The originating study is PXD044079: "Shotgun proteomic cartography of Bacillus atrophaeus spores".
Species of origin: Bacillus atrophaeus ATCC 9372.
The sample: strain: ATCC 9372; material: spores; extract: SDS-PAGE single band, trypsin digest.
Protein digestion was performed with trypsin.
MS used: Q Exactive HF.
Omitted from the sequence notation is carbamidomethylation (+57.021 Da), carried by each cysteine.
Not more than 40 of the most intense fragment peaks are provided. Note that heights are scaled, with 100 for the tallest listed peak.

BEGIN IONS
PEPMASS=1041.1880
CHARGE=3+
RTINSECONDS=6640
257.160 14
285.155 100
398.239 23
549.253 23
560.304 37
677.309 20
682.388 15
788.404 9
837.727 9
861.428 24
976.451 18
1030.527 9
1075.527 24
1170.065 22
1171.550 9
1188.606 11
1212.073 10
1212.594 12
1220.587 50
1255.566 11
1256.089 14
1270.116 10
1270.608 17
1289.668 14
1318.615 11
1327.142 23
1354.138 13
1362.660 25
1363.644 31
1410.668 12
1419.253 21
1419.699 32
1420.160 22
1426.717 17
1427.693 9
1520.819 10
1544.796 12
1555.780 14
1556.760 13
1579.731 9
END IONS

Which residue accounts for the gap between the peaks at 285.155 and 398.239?
Observed difference: 113.084. Matching residue: leucine or isoleucine (L/I). Residue mass: 113.084.

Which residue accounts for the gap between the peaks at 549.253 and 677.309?
The gap amounts to 128.056; the matching residue is glutamine (Q) at residue mass 128.059.

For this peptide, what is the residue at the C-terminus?
The residue is lysine (K).

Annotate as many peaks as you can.
549.253	y5
677.309	y6
861.428	y8
976.451	y9
1075.527	y10
1188.606	y11
1289.668	y12
1426.717	y13
1555.780	y14
1170.065	y21^2+
1220.587	y22^2+
1270.116	y23^2+
1327.142	y24^2+
1362.660	y25^2+
285.155	b3
398.239	b4
682.388	b7
1212.073	y22-17^2+
1318.615	y24-17^2+
1354.138	y25-17^2+
1410.668	y26-17^2+
257.160	a3
1270.608	y23^2+ isotope

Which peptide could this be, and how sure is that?
NAVIANVTGNNQEQLEHTIVDAIQSGEEK
Match probability: 99%
Next best: n/a

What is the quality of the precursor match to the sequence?
Theoretical m/z 1041.1847; mass error +3.1 ppm.